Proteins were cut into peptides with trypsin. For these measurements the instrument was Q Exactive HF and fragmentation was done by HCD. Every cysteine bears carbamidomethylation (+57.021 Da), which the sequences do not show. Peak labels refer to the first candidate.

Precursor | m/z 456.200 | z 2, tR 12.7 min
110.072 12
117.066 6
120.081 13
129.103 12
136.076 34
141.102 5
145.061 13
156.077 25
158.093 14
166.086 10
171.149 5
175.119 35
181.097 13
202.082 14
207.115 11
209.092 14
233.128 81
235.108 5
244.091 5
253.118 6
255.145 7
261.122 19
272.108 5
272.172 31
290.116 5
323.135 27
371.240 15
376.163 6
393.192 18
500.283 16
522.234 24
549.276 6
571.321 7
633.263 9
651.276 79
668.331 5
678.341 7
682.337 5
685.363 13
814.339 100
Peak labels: 175.119 y1; 393.192 y3; 522.234 y4; 651.276 y5; 814.339 y6; 261.122 b2; 158.093 y1-NH3; 376.163 y3-NH3; 633.263 y5-H2O; 233.128 a2; 136.076 Imm-Y
What it could be:
1. PYEESMR | very high, 99%
Theoretical neutral mass: 910.3855 Da; Cleavages seen: 5 of 6; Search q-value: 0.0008; Precursor neutral mass: 910.385 Da; Order taken from the database: S5-M6